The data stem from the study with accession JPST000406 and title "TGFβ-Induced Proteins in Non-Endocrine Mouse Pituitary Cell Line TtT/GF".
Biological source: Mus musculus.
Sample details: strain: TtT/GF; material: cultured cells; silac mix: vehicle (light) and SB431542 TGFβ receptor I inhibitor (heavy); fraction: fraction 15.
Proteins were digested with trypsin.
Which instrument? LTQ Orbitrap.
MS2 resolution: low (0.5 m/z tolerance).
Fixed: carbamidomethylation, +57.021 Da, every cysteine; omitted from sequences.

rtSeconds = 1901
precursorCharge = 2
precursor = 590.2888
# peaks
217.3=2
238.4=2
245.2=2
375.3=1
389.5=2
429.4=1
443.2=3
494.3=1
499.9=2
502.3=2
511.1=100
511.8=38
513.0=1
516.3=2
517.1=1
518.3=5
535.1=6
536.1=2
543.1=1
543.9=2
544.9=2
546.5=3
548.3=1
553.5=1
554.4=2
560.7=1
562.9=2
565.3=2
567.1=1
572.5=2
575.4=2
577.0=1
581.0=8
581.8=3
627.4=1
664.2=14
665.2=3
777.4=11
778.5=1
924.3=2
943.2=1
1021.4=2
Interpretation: SAPFIECHGR(+6) [secure]
Mods: a heavy SILAC label on R10 | Elemental formula: C44[13C]6H76N16O15S | Theoretical neutral mass: 1178.5598 Da
Peak assignments:
y8++: 511.1
y5+: 664.2
y6+: 777.4
p-H2O++: 581.0
y4+: 535.1
y4-NH3+: 518.3
y5+ M+1: 665.2
b5+: 516.3
y4+ M+1: 536.1
y6+ M+1: 778.5